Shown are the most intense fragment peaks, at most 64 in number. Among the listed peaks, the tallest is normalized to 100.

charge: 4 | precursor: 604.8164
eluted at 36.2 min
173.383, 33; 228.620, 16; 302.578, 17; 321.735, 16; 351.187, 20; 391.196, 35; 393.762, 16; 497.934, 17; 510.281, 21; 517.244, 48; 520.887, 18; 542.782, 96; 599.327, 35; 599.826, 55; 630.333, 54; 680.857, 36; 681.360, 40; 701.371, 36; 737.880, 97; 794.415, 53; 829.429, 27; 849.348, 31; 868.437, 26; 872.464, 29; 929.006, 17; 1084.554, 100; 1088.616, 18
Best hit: M(+15.99)QQLLAQLNYLPDSFKPTHR 99%
Modified residues: oxidation on M1
Formula: C108H170N30O31S
Precursor mass error: -0.2 ppm
Share of listed intensity explained: 70%
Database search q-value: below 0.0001
Protein match: L,D-transpeptidase catalytic domain (FEAC_15050, A0A0D8FTX7)
Protein positions: 151-170
Taxon: Ferrimicrobium acidiphilum
Measured neutral mass: 2415.236 Da
Fragment ions: 510.281 is y_4, 872.464 is y_7, 1084.554 is y_9, 542.782 is y_9++, 599.327 is y_10++, 680.857 is y_11++, 737.880 is y_12++, 794.415 is y_13++, 517.244 is b_4, 630.333 is b_5, 701.371 is b_6, 829.429 is b_7, 391.196 is internal LNY, 681.360 is y_11++ isotope

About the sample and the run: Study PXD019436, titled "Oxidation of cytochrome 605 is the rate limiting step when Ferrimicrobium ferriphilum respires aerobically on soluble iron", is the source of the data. The sample originates from Ferrimicrobium acidiphilum DSM 19497. Conditions of this sample: strain: DSM 19497; material: cells. The digesting enzyme was trypsin. The instrument was Orbitrap Fusion, and the fragmentation method was HCD.